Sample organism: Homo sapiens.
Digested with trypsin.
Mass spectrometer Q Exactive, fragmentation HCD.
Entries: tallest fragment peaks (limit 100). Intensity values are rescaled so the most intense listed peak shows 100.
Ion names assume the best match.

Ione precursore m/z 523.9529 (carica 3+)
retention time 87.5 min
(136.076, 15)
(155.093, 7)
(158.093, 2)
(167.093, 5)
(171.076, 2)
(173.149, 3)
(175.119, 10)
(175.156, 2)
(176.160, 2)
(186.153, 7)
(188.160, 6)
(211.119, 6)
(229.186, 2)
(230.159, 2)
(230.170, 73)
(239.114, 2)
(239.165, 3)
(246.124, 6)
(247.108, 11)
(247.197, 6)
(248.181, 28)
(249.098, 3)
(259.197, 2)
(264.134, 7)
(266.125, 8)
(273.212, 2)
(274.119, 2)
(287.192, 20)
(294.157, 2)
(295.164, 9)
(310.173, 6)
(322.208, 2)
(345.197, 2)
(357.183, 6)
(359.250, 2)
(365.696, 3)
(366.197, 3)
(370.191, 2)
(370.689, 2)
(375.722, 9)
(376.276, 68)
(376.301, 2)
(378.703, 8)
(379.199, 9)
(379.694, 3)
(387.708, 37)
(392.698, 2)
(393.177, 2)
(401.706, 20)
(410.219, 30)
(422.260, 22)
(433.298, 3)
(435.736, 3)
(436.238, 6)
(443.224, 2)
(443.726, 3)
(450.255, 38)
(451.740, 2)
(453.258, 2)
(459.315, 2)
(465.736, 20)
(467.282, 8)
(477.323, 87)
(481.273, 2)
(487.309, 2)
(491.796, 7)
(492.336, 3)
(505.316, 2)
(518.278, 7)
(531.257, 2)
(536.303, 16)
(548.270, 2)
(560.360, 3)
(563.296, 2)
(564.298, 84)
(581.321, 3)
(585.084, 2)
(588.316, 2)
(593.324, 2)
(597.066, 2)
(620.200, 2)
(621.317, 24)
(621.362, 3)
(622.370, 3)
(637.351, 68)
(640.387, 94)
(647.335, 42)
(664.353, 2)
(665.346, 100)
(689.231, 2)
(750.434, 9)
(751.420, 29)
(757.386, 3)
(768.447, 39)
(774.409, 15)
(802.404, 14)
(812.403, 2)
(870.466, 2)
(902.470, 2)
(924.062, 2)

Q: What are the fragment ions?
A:
376.276	y1
477.323	y2
239.165	y2^2+
640.387	y3
768.447	y4
453.258	y5^2+
287.192	b1
450.255	b2
564.298	b3
665.346	b4
802.404	b5
401.706	b5^2+
465.736	b6^2+
359.250	y1-17
459.315	y2-18
230.159	y2-18^2+
622.370	y3-18
750.434	y4-18
751.420	y4-17
375.722	y4-18^2+
647.335	b4-18
392.698	b5-18^2+
259.197	a1
422.260	a2
536.303	a3
637.351	a4
774.409	a5
518.278	precursor-17^3+
211.119	internal TH-28
239.114	internal TH
266.125	internal HQ
393.177	internal QYT
136.076	Imm-Y
230.170	tag ion

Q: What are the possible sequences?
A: [TMT6plex]-GYNTHQYTK[TMT6plex]
Estimated probability: 99%